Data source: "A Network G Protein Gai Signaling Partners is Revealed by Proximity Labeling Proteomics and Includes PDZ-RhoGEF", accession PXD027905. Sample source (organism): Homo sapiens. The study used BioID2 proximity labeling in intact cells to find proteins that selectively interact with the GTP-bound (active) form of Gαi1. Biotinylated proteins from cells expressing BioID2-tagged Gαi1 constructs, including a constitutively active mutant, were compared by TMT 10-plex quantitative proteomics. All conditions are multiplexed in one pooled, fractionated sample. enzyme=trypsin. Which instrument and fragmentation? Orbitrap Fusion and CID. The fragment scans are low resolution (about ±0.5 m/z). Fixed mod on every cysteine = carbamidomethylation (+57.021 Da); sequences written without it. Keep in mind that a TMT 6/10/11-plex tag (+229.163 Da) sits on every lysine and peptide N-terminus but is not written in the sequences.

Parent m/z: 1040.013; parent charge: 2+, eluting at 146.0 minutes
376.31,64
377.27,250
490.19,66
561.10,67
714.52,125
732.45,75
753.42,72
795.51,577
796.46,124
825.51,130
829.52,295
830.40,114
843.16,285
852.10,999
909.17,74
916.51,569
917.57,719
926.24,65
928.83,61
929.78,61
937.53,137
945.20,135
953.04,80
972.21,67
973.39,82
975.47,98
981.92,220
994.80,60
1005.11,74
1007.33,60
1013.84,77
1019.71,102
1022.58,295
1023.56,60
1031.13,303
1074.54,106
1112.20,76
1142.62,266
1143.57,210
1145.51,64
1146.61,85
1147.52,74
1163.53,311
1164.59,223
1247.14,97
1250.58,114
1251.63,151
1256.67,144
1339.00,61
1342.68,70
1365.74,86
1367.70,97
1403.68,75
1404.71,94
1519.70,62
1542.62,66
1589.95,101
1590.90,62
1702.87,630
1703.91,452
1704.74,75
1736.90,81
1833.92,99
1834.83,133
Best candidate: ISGNLDSPEGGFDAIMQV (0.99)
Chemical formula: C87[13C]4H144N21[15N]O31S
Theoretical neutral mass: 2078.0193 Da
From protein: Integrin beta-1 (ITGB1, P05556)
Residues: 241-258
Species: Homo sapiens
Neutral mass: 2078.011 Da
Termini: one end was not made by the enzyme
Order not shown by the fragments: S2-L5, P8-E9, D13-A14, Q17-V18
Annotation: b15 1702.87, b7 916.51, b15 isotope 1703.91, y11 1163.53, precursor-H2O 2+ 1031.13, b6 829.52, b9 1142.62, y3 377.27, y11 isotope 1164.59, b9 isotope 1143.57, b11 1256.67, y9 937.53, b16 isotope 1834.83, b5 714.52, b6 isotope 830.40, y12 1250.58, b16 1833.92, y13 1365.74, y11-NH3 1146.61, y17 1736.90, b12 1403.68, y11-NH3 isotope 1147.52, y4 490.19, y11-H2O 1145.51